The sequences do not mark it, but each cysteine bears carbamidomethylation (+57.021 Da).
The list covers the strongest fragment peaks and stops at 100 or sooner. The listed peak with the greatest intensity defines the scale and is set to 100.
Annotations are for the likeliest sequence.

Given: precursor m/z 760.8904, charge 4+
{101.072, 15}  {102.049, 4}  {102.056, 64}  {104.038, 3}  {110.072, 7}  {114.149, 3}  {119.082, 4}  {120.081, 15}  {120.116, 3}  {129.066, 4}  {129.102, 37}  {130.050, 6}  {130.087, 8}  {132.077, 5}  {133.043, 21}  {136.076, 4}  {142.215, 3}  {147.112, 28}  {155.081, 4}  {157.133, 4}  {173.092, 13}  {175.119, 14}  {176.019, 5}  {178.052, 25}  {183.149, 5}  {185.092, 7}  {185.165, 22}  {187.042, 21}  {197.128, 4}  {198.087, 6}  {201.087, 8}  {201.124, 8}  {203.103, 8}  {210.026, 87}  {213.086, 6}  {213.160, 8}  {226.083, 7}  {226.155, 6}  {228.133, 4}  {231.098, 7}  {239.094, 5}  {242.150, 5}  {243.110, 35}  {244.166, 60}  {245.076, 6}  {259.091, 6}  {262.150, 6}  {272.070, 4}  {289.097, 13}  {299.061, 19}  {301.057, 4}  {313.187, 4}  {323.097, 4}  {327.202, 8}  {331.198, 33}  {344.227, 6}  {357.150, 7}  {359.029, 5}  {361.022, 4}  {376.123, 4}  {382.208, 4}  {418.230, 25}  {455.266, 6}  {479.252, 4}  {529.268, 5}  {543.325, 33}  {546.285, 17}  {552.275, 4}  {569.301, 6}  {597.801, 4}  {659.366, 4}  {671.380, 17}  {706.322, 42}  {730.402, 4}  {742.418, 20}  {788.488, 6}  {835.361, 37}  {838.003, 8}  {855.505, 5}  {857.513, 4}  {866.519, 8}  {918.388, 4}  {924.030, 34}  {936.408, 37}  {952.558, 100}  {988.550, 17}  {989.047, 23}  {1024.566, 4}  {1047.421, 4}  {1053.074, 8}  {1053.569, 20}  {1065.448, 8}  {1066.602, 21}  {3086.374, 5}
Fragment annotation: 147.112: y1+ +K | 244.166: y2+ +P | 331.198: y3+ +S | 418.230: y4+ +S | 546.285: y5+ +Q | 706.322: y6+ +C | 835.361: y7+ +E | 936.408: y8+ +T | 1065.448: y9+ +E | 201.087: b2+ +EA | 455.266: b8++ | 838.003: b15++ | 866.519: b16++ +G | 924.030: b17++ +D | 988.550: b18++ +E | 659.366: b18+++ | 1053.074: b19++ +E | 129.102: y1-H2O+ | 130.087: y1-NH3+ | 226.155: y2-H2O+ | 313.187: y3-H2O+ | 529.268: y5-NH3+ | 918.388: y8-H2O+ | 857.513: b16-H2O++ | 102.056: a1+ | 173.092: a2+ | 242.150: int LAG | 101.072: Imm-Q | 133.043: Imm-C(cam) | 989.047: b18++ isotope | 1053.569: b19++ isotope
Putative IDs:
#1 EALQLRPTRKPLSLAGDEETECQSSPK 0.99
Modified residues: only the fixed ones
Formula: C127H214N38O46S
Precursor mass error: +1.0 ppm
Matched intensity: 47%
Protein: tRNA 2'-phosphotransferase 1 (TRPT1, Q86TN4)
Location: 216-242
Species: Homo sapiens
Precursor neutral mass: 3039.532 Da
Order not shown by the fragments: E1-A2, L3-T8, R9-A15
Probable second peptide in the scan: LVNQNPIAQPLASR (2+), giving 175.119: y1+ | 213.160: b2+ | 262.150: y2+ | 327.202: b3+ | 543.325: y5+ | 569.301: b5+ | 671.380: y6+ | 742.418: y7+ | 855.505: y8+ | 952.558: y9+ | 1066.602: y10+

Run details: The sample material stems from Homo sapiens. Sample details: material: colon tissue; method: LC-MS/MS, Q Exactive HF. Proteins were subjected to digestion with trypsin. Dissociation method: HCD.